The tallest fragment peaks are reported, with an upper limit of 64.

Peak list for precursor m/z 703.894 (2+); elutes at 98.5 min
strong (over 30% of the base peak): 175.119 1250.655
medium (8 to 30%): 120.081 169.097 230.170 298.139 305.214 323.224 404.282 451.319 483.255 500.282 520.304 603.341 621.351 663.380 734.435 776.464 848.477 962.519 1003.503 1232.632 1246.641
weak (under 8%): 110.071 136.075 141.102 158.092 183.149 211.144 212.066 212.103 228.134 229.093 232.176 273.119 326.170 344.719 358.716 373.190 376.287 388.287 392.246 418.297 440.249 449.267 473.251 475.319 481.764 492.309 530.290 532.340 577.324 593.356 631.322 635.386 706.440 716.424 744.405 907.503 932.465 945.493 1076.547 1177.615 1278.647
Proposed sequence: (tmtpro)-VAGMLMPLDR (secure, 99%)
Modified residues: a TMTpro tag on the N-terminus
Elemental formula: C55[13C]7H108N14[15N]2O16S2
Calculated monoisotopic mass: 1405.7746 Da
Explained intensity: 28%
Bond coverage: 7 of 9
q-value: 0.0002
Protein: Plectin (Plec, Q9QXS1)
Measured neutral mass: 1405.773 Da
Residues whose order the peaks leave open: P7-D9
Annotation: 175.119 [y1 +R] | 500.282 [y4 +PLD] | 631.322 [y5 +M] | 744.405 [y6 +L] | 932.465 [y8 +GM] | 1003.503 [y9 +A] | 404.282 [b1 +(tmtpro)-V] | 475.319 [b2 +A] | 532.340 [b3 +G] | 663.380 [b4 +M] | 776.464 [b5 +L] | 907.503 [b6 +M] | 158.092 [y1-NH3] | 273.119 [y2-NH3] | 483.255 [y4-NH3] | 376.287 [a1] | 635.386 [a4] | 326.170 [int(PLD)] | 373.190 [int(AGML)] | 305.214 [whole tag]

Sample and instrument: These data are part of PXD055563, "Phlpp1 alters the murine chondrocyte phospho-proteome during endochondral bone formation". The sample was sourced from Mus musculus. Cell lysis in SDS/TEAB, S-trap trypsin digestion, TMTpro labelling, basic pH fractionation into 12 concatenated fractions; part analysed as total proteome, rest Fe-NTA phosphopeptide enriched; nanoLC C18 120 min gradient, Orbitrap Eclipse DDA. The sample: material: chondrocytes; extract: total protein (unenriched); fraction: 03. Cleaved with trypsin.